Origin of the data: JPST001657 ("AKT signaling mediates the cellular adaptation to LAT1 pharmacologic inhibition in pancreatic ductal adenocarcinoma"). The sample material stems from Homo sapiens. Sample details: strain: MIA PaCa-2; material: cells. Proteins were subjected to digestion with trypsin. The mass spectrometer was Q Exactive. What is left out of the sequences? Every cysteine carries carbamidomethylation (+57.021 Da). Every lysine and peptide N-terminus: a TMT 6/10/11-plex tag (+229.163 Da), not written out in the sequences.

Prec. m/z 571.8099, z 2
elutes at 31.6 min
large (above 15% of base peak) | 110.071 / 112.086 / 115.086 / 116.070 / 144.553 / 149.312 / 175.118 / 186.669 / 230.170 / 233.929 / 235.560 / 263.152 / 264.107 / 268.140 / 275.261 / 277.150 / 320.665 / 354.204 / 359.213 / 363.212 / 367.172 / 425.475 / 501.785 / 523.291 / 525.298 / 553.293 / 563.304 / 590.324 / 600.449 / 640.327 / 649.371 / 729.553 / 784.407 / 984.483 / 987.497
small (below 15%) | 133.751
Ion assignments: y1 = 175.118, y5 = 590.324, y7 = 784.407, b1 = 359.213, b3 = 553.293, b4 = 640.327, b4++ = 320.665, a3 = 525.298, parent-NH3++ = 563.304, imm(H) = 110.071, imm(R-NH3) = 112.086, whole tag = 230.170
Sequence: EGHSINTR (moderate)
Measured neutral mass: 1141.605 Da